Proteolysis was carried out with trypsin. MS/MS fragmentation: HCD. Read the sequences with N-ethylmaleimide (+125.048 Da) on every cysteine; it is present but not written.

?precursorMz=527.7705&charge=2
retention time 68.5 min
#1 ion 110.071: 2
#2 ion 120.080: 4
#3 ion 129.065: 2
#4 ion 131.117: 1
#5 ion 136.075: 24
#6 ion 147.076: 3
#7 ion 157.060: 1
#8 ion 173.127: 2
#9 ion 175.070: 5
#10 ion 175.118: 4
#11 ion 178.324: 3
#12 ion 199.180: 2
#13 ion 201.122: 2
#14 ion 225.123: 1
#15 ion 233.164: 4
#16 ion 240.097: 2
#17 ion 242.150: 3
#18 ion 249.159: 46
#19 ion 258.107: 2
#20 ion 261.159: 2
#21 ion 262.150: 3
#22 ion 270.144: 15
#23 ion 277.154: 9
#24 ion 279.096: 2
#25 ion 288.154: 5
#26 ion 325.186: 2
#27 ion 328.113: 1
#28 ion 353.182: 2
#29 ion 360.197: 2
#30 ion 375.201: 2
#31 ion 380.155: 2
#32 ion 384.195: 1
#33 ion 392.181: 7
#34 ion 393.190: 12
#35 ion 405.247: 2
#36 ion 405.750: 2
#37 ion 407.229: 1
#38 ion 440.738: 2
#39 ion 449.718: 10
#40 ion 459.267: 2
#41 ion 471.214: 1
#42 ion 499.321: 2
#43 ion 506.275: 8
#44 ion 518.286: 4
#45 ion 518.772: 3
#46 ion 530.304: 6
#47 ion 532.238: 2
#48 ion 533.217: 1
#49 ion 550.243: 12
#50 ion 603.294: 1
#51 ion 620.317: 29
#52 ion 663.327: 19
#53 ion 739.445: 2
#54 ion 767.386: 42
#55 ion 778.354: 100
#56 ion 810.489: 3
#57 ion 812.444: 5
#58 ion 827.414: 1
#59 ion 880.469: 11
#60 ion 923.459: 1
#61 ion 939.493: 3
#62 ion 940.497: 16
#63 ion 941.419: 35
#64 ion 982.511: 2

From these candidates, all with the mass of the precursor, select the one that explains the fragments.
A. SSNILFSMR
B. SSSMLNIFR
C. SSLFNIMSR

SSLFNIMSR (C).

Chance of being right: 99%
Annotation: y1 +R = 175.118, y2 +S = 262.150, y3 +M = 393.190, y4 +I = 506.275, y5 +N = 620.317, y6 +F = 767.386, y6 2+ = 384.195, y7 +L = 880.469, y7 2+ = 440.738, b2 +SS = 175.070, b3 +L = 288.154, y5-NH3 = 603.294, b2-H2O = 157.060, b3-H2O = 270.144, b5-NH3 = 532.238, a2 = 147.076, internal LFN = 375.201, F immonium = 120.080